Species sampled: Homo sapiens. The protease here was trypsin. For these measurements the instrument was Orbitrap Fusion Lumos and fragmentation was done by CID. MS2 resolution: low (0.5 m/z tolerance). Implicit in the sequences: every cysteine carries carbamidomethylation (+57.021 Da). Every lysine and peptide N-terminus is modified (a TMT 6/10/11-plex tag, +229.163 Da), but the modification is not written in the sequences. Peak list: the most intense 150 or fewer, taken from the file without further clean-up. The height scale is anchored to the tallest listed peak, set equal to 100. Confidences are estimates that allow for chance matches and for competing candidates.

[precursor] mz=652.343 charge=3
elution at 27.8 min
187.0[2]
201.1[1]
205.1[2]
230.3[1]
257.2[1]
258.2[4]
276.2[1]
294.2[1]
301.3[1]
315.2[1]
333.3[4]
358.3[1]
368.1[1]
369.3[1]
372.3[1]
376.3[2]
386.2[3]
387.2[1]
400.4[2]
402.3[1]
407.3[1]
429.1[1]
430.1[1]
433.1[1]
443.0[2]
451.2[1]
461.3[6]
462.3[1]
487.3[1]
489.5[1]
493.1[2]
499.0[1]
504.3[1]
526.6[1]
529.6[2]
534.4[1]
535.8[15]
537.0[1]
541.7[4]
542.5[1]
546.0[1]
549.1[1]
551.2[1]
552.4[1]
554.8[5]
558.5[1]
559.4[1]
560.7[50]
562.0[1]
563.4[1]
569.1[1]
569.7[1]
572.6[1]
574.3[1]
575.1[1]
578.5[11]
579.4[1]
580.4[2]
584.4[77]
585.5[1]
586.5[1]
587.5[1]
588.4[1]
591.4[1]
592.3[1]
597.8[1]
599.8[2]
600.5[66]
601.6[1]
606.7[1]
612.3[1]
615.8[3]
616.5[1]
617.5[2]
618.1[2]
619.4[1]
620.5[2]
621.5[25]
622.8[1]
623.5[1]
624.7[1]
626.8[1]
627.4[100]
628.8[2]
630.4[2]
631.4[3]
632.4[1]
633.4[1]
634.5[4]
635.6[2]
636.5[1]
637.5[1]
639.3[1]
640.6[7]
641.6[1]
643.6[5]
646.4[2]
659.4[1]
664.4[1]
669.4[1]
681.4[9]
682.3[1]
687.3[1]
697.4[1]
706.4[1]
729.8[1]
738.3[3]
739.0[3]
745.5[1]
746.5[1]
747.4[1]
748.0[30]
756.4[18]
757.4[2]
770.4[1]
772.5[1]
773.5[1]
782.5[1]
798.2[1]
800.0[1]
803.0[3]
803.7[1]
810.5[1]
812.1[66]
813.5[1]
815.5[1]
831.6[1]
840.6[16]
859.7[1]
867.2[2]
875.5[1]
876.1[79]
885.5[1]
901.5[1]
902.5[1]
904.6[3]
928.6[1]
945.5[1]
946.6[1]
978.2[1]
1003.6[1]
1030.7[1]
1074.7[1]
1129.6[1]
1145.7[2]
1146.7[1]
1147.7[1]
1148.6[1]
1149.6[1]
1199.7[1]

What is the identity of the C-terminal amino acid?
The residue is glycine (G).

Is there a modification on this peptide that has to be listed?
Modifications to report: none.

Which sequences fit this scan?
- KPEAGEEPPTQGAEG [99%]

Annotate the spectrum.
205.1 y2
258.2 y3-H2O
333.3 y4
461.3 y5
462.3 y5 13C
535.8 b6++
600.5 b7++
738.3 y8-H2O
739.0 b10-H2O++
748.0 b10++
756.4 y8
757.4 y8 13C
803.0 b11-H2O++
812.1 b11++
840.6 b12++
867.2 b13-H2O++
876.1 b13++

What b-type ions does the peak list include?
b6, b7, b10, b11, b12 and b13.

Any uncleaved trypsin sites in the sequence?
Missed cleavages: none.

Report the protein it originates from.
PHD and RING finger domain-containing protein 1 (PHRF1, Q9P1Y6), residues 1635 to 1649.

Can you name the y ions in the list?
y2, y4, y5 and y8.